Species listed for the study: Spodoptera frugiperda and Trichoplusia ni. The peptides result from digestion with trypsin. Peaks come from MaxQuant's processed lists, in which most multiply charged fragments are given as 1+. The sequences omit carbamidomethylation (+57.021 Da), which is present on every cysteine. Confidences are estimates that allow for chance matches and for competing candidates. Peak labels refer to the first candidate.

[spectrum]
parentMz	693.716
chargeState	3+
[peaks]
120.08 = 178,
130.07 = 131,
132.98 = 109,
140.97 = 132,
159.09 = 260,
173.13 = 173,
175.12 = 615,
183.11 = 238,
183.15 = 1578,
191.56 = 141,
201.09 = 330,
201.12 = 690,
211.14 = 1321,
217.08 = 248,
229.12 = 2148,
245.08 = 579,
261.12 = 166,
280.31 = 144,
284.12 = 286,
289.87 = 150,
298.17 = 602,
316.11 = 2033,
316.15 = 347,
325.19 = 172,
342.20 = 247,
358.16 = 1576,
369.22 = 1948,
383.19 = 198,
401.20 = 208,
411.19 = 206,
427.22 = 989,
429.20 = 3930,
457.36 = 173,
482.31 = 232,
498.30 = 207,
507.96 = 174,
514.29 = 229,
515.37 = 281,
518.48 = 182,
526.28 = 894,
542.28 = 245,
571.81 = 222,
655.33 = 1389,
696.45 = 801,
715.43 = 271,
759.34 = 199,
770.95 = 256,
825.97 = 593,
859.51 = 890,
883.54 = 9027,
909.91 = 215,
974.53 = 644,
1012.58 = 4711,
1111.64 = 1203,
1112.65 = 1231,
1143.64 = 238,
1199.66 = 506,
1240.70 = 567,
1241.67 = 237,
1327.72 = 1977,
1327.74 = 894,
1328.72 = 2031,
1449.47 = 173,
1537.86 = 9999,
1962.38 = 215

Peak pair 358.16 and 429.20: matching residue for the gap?
gap=71.04; residue=alanine (A); residue mass=71.04

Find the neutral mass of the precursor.
Subtract 1.00728 from the m/z and multiply the result by 3: 2078.126 Da.

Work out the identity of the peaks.
175.12 y1+ +R, 515.37 y4+ +IVK, 883.54 y8+, 1012.58 y9+ +E, 1111.64 y10+ +V, 1240.70 y11+ +E, 1327.72 y12+ +S, 1537.86 y14+ +PL, 825.97 y15++ +I, 229.12 b2+ +LD, 358.16 b3+ +E, 429.20 b4+ +A, 542.28 b5+ +I, 974.53 y18-H2O++, 411.19 b4-H2O+, 201.12 a2+, 401.20 a4+, 514.29 a5+, 183.15 internal IP-CO, 201.09 internal EA, 211.14 internal IP, 217.08 internal SE, 245.08 internal DE, 298.17 internal PLS, 316.11 internal DEA, 316.15 internal SEV, 342.20 internal EIV, 427.22 internal PLSE, 526.28 internal PLSEV, 655.33 internal PLSEVE, 1328.72 y12+ 13C

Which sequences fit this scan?
- LDEAIPLSEVEPAAEIVKR (confidence 0.99)

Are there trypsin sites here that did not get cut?
1 found, after K18.

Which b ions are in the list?
b2, b3, b4 and b5.